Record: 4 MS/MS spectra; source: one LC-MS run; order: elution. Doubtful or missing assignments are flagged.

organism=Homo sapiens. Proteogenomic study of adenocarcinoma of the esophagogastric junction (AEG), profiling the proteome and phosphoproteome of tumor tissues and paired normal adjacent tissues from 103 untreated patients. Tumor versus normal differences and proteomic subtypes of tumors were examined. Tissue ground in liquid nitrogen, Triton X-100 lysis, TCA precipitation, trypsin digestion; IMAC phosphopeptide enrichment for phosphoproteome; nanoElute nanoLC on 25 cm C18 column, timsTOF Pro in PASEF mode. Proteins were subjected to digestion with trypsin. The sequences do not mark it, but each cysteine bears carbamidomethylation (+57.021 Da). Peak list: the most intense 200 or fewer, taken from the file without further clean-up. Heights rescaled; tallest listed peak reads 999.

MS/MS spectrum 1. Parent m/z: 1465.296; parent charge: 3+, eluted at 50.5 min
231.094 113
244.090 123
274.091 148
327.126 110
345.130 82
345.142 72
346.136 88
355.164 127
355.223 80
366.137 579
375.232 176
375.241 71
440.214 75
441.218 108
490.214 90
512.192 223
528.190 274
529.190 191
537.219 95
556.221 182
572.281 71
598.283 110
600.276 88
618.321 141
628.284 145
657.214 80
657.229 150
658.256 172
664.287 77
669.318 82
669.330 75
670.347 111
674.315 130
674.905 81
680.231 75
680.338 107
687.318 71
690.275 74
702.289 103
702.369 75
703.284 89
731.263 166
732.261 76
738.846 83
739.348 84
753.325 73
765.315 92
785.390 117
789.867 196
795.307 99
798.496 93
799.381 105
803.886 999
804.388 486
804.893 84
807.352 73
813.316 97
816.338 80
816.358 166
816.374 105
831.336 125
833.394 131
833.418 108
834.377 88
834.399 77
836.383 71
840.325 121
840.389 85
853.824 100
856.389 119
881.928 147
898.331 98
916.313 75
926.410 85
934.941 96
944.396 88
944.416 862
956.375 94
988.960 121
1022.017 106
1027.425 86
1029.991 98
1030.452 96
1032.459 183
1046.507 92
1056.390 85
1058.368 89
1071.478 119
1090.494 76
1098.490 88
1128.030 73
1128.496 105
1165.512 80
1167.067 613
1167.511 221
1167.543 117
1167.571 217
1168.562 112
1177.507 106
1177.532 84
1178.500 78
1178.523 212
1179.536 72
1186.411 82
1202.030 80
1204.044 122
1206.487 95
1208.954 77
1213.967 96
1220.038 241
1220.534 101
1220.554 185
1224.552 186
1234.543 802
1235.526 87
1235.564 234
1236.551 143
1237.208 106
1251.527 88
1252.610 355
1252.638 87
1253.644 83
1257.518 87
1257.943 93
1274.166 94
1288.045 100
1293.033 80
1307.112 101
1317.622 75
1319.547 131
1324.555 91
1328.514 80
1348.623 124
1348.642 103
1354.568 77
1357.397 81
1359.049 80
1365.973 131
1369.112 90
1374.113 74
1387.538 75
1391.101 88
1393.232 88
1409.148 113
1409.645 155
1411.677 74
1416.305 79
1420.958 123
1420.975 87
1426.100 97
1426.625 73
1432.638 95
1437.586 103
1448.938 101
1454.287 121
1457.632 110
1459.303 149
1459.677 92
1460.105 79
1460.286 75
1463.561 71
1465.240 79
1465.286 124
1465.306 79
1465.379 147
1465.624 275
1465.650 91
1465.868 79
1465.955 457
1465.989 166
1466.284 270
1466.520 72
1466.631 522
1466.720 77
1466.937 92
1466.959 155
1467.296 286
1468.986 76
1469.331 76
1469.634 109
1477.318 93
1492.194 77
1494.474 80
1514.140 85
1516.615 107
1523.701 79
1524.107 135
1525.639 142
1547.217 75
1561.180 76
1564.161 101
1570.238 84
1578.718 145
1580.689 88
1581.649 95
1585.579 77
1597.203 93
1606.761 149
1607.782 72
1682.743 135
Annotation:
375.232,y(3)
618.321,y(5)
833.418,y(7)
1177.507,y(10)
1234.543,y(11)
674.315,y(12)^2
738.846,y(13)^2
1220.038,y(23)^2
1409.148,y(27)^2
1547.217,y(29)^2
244.090,b(2)
813.316,b(7)
1186.411,b(10)
1524.107,b(28)^2
1580.689,b(29)^2
816.374,y(7)-NH3
1459.677,y(13)-NH3
988.960,y(18)-NH3^2
1032.459,y(19)-NH3^2
327.126,b(3)-H3PO4
440.214,b(4)-H3PO4
628.284,b(6)-H3PO4
795.307,b(7)-H2O
1432.638,p-H3PO4^3
1459.303,p-H2O^3
1465.286,p^3
739.348,y(13)^2 iso1
1178.500,y(10) iso1
1220.534,y(23)^2 iso1
1409.645,y(27)^2 iso1
1465.624,p^3 iso1
1465.955,p^3 iso2
1466.284,p^3 iso3
Best candidate: DQT(+79.97)LTSSDEEDIYAHGLPSSSSETSVTELGPSCSQQDLSR
Assignment confidence: less likely
Not ruled out: DQTLT(+79.97)SSDEEDIYAHGLPSSSSETSVTELGPSCSQQDLSR (less likely); DQTLTS(+79.97)SDEEDIYAHGLPSSSSETSVTELGPSCSQQDLSR (less likely); DQTLTSSDEEDIY(+79.97)AHGLPSSSSETSVTELGPSCSQQDLSR (less likely)
Too few site-determining ions to place the modification firmly.

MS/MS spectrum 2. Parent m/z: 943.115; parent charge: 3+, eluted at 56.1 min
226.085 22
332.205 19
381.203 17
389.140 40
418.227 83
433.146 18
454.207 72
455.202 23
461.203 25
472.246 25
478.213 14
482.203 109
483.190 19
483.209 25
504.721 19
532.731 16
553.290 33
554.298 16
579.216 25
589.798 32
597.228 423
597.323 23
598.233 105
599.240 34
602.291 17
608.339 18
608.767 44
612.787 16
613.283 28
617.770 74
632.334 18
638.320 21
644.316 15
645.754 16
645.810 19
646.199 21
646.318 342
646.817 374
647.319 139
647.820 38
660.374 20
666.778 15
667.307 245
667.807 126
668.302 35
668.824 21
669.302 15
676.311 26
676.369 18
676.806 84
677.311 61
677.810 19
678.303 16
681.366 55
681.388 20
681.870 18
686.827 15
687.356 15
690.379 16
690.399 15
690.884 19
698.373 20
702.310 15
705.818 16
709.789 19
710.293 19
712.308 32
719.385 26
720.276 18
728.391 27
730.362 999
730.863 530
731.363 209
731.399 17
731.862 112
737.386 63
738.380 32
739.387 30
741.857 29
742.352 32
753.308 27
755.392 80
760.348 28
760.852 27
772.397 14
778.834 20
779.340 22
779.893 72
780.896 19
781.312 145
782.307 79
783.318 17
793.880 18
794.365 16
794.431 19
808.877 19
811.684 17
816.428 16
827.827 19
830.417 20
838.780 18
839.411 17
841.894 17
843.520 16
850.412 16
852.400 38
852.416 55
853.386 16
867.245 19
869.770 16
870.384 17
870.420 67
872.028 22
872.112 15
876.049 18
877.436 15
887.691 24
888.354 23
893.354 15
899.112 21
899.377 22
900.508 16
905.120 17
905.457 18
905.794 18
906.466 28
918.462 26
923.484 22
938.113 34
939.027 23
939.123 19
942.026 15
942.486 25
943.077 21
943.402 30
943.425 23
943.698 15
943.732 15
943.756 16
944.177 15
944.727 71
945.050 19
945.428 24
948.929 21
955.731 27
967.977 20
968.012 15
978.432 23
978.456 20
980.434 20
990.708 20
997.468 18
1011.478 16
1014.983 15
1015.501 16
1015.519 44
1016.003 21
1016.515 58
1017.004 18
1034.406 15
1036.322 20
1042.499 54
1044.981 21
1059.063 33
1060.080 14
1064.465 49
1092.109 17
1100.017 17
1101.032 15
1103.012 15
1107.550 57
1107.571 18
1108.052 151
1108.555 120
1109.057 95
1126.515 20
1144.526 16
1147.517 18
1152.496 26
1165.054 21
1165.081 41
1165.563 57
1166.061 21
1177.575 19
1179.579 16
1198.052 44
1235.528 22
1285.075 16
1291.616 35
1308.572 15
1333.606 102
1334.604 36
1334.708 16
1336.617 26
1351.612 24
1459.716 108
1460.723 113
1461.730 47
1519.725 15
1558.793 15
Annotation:
418.227,y(4)
1107.550,y(11)
1291.616,y(13)
646.318,y(13)^2
1459.716,y(15)
730.362,y(15)^2
1558.793,y(16)
779.893,y(16)^2
830.417,y(17)^2
1015.519,y(21)^2
1165.081,y(24)^2
597.323,y(13)-H3PO4^2
681.366,y(15)-H3PO4^2
482.203,b(4)-NH3
597.228,b(5)-NH3
781.312,b(7)-NH3
1064.465,b(10)-NH3
1351.612,b(13)-NH3
1519.725,b(15)-NH3
483.209,b(4)-NH3 iso1
598.233,b(5)-NH3 iso1
599.240,b(5)-NH3 iso2
646.817,y(13)^2 iso1
647.319,y(13)^2 iso2
647.820,y(13)^2 iso3
681.870,y(15)-H3PO4^2 iso1
730.863,y(15)^2 iso1
731.363,y(15)^2 iso2
731.862,y(15)^2 iso3
1460.723,y(15) iso1
1461.730,y(15) iso2
Best candidate: QPSWDPSPVSSTVPAPSPLS(+79.97)AAAVSPSK
Assignment confidence: about even
Not ruled out: QPSWDPSPVSSTVPAPS(+79.97)PLSAAAVSPSK (less likely); QPSWDPSPVSSTVPAPSPLSAAAVS(+79.97)PSK (less likely)
Too few site-determining ions to place the modification firmly.
From protein: Reticulon-4 (RTN4, Q9NQC3); Residues: 105-132; Organism: Homo sapiens

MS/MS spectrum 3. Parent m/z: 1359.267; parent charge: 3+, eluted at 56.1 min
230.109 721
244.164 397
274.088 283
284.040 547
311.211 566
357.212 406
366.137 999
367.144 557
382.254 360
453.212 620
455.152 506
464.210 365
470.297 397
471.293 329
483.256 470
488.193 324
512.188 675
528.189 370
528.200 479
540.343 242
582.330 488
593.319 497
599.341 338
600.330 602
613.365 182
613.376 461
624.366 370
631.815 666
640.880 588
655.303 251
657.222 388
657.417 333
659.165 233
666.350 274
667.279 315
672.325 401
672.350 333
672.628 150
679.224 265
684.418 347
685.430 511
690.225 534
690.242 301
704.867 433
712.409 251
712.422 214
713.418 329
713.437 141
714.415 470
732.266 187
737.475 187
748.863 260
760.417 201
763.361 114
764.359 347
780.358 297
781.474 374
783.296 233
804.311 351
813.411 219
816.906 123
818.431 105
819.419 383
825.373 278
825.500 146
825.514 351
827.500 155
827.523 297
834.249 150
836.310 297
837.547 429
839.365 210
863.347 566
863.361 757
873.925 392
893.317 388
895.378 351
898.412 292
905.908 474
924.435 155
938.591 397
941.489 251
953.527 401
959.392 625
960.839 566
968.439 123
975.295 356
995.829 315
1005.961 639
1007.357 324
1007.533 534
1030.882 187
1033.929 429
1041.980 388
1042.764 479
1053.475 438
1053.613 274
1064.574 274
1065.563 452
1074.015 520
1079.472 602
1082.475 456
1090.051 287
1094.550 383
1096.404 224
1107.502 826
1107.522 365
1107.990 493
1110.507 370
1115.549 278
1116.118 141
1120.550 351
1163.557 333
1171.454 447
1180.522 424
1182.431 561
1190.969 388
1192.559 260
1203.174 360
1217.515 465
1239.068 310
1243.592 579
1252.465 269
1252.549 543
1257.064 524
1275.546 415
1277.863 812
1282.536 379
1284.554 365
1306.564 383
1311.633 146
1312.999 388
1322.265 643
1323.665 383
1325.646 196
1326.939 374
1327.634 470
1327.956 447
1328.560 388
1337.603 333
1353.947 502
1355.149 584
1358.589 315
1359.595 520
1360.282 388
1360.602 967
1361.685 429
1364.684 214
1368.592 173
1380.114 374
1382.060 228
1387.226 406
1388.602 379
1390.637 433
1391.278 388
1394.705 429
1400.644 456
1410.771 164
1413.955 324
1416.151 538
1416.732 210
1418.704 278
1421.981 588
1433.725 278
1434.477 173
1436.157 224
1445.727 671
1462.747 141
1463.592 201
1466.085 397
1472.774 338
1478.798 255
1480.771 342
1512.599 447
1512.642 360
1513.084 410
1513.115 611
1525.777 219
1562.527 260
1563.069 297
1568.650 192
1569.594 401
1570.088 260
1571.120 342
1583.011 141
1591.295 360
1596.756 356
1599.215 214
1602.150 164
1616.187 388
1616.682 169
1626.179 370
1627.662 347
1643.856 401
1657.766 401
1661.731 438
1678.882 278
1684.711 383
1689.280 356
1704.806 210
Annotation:
244.164,y(2)
1568.650,y(13)
1569.594,y(28)^2
470.297,b(5)
599.341,b(6)
712.422,b(7)
825.514,b(8)
938.591,b(9)
1053.613,b(10)
1463.592,y(12)-H2O
1570.088,y(28)^2 iso1
Best candidate: LLTAAELLLDYDTGSEEAEEGAESSQEPVAHT(+79.97)VS(+79.97)EPK
Assignment confidence: less likely
Not ruled out: LLTAAELLLDY(+79.97)DTGSEEAEEGAESSQEPVAHTVS(+79.97)EPK (less likely); LLTAAELLLDYDTGSEEAEEGAES(+79.97)SQEPVAHTVS(+79.97)EPK (less likely); LLTAAELLLDYDTGSEEAEEGAESS(+79.97)QEPVAHTVS(+79.97)EPK (less likely)
Too few site-determining ions to place the modification firmly.

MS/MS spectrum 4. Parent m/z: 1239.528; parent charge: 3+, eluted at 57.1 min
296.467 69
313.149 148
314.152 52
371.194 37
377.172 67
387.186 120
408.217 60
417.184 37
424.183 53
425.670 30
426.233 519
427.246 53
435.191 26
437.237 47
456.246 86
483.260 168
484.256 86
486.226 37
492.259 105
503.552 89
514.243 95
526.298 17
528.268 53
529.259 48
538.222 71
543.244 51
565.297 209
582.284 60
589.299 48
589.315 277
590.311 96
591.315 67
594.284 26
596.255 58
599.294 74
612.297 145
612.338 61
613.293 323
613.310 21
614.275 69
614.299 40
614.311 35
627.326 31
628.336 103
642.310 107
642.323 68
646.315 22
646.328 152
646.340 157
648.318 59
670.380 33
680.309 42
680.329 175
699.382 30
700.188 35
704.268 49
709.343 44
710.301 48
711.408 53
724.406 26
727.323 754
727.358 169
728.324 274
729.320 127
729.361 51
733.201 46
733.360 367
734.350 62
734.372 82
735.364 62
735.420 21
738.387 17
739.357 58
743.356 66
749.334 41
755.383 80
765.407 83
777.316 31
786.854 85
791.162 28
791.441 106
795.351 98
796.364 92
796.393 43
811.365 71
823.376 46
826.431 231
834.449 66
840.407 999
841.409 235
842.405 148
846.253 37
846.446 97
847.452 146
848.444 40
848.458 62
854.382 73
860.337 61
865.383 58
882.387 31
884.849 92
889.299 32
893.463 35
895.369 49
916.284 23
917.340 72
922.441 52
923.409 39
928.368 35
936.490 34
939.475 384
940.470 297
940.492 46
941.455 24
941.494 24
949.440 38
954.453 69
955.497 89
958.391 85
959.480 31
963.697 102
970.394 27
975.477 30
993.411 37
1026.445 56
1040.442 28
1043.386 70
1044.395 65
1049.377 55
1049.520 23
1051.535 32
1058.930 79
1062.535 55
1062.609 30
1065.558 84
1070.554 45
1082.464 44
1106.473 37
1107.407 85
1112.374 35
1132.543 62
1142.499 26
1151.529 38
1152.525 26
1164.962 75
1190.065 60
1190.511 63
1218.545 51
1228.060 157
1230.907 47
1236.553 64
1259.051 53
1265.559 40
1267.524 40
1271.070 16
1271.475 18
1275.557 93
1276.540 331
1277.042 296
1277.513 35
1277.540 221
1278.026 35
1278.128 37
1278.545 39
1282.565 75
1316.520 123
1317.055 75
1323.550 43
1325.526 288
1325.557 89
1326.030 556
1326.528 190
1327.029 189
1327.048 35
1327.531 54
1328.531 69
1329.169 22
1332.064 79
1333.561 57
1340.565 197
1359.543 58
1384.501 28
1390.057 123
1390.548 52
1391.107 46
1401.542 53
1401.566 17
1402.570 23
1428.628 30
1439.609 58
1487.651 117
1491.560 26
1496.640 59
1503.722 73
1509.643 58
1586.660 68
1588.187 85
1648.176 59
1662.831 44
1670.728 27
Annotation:
492.259,y(4)
646.328,y(6)
733.360,y(7)
846.446,y(8)
975.477,y(9)
884.849,y(16)^2
928.368,y(17)^2
1043.386,y(19)^2
1107.407,y(20)^2
1325.526,y(24)^2
313.149,b(3)
426.233,b(4)
483.260,b(5)
612.297,b(6)
727.323,b(7)
840.407,b(8)
939.475,b(9)
1496.640,y(14)-H3PO4
1276.540,y(24)-H3PO4^2
1316.520,y(24)-H2O^2
1340.565,y(25)-H3PO4^2
594.284,b(6)-H2O
710.301,b(7)-NH3
823.376,b(8)-NH3
922.441,b(9)-NH3
1049.520,b(10)-H2O
371.194,internal-ELQ
387.186,internal-ELSG
437.237,internal-PPEL
456.246,internal-DLVQ
565.297,internal-PPELQ
314.152,b(3) iso1
728.324,b(7) iso1
841.409,b(8) iso1
842.405,b(8) iso2
940.470,b(9) iso1
1277.042,y(24)-H3PO4^2 iso1
1277.540,y(24)-H3PO4^2 iso2
1326.030,y(24)^2 iso1
1326.528,y(24)^2 iso2
1327.029,y(24)^2 iso3
Best candidate: (+42.01)-AQALGEDLVQPPELQDDSSSLGS(+79.97)DS(+79.97)ELSGPGPYR
Assignment confidence: less likely
Not ruled out: (+42.01)-AQALGEDLVQPPELQDDSSS(+79.97)LGS(+79.97)DSELSGPGPYR (less likely); (+42.01)-AQALGEDLVQPPELQDDSS(+79.97)SLGS(+79.97)DSELSGPGPYR (less likely); (+42.01)-AQALGEDLVQPPELQDDS(+79.97)SSLGS(+79.97)DSELSGPGPYR (less likely)
Too few site-determining ions to place the modification firmly.